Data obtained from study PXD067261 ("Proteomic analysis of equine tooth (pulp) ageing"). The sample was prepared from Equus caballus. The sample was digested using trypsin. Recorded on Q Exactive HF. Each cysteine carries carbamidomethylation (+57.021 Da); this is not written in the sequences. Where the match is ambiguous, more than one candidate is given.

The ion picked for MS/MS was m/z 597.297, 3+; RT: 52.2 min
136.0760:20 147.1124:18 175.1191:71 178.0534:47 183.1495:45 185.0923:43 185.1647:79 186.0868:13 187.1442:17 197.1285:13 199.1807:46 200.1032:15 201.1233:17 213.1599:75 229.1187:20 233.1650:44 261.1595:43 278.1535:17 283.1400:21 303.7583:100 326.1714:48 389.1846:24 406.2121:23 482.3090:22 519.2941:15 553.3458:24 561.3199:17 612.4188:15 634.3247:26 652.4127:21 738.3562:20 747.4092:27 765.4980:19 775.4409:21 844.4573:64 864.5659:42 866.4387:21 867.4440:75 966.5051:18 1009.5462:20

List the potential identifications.
IFAQDGEGQPIDIQMK
Confidence: 99%
Close rivals: nothing close

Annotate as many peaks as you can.
844.4573	y7
326.1714	int PID
233.1650	a2
261.1595	b2
747.4092	y6
634.3247	y5
389.1846	y3-NH3
406.2121	y3
283.1400	int GQP
147.1124	y1
278.1535	y2
519.2941	y4
Likely interfering peptide: GDGVVLVAPPLR (2+, m/z 596.86): y1 175.1191, y4 482.3090, y5 553.3458, y6 652.4127, y7 765.4980, y8 864.5659